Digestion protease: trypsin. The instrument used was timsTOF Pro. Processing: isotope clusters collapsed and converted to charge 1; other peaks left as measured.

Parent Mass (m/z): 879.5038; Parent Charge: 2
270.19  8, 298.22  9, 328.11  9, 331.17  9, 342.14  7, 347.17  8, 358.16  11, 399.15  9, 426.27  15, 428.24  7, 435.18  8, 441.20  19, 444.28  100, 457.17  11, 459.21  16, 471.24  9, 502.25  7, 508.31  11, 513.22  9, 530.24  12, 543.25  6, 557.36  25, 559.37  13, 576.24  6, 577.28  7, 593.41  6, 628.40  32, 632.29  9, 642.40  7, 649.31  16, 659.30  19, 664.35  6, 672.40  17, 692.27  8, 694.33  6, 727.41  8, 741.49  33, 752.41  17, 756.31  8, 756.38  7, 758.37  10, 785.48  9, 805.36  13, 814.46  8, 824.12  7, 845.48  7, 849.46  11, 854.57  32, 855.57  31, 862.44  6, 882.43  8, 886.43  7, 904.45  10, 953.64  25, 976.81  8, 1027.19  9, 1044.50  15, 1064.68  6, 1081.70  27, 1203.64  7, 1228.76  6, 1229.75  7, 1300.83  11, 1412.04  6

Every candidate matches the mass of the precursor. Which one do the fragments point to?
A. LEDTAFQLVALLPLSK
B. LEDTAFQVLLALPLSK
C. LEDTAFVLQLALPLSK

Selected: B, LEDTAFQVLLALPLSK.

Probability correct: 99%
Fragment assignments: 358.16 -> b3, 426.27 -> y4-H2O, 435.18 -> int(DTAF), 441.20 -> b4-H2O, 444.28 -> y4, 459.21 -> b4, 502.25 -> a5, 530.24 -> b5, 557.36 -> y5, 628.40 -> y6, 659.30 -> b6-H2O, 741.49 -> y7, 805.36 -> b7, 814.46 -> y15-NH3++, 854.57 -> y8, 886.43 -> b8-H2O, 904.45 -> b8, 953.64 -> y9, 1064.68 -> y10-NH3, 1081.70 -> y10, 1228.76 -> y11